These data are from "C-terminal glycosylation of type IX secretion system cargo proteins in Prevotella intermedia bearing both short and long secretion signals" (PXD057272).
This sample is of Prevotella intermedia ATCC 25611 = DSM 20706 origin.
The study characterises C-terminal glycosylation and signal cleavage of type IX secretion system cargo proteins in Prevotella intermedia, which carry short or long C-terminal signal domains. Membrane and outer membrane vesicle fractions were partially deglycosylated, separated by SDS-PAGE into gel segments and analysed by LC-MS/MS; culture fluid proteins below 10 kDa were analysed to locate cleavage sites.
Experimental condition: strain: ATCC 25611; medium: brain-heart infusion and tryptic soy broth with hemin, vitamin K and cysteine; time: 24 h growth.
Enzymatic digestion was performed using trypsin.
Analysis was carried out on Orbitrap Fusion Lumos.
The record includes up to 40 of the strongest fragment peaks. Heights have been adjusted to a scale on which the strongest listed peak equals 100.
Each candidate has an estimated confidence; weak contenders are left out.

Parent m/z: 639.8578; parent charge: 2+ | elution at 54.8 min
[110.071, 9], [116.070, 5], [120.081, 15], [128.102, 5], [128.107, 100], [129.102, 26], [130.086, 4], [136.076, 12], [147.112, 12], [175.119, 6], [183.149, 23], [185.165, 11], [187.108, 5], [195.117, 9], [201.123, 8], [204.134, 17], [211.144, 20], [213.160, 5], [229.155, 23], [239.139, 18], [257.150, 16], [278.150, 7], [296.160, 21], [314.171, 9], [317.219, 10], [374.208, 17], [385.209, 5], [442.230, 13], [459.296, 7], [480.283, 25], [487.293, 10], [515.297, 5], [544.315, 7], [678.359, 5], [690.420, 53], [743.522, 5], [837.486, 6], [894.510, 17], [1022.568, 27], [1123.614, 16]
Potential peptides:
* (+42.01)-ITGAGFPIYIGK, probability 70%
* (+42.01)-ITGAGFPLYIGK, probability 20%
Leucine and isoleucine cannot be told apart here.
Observed mass: 1277.701 Da
Fragment ions (best match): a1 at 128.107; y6 at 690.420; y10 at 1022.568; y1-H2O at 129.102; y4 at 480.283; internal PI-CO at 183.149; a2 at 229.155; b3-H2O at 296.160; internal PI at 211.144; b2-H2O at 239.139; y2 at 204.134; y8 at 894.510; internal PIY at 374.208; b2 at 257.150; y11 at 1123.614; imm(F) at 120.081; b5 at 442.230; y1 at 147.112; imm(Y) at 136.076; y3 at 317.219; internal PIYI at 487.293; b3 at 314.171; internal PIYIG at 544.315; y7 at 837.486; b4 at 385.209; y2-NH3 at 187.108; y1-NH3 at 130.086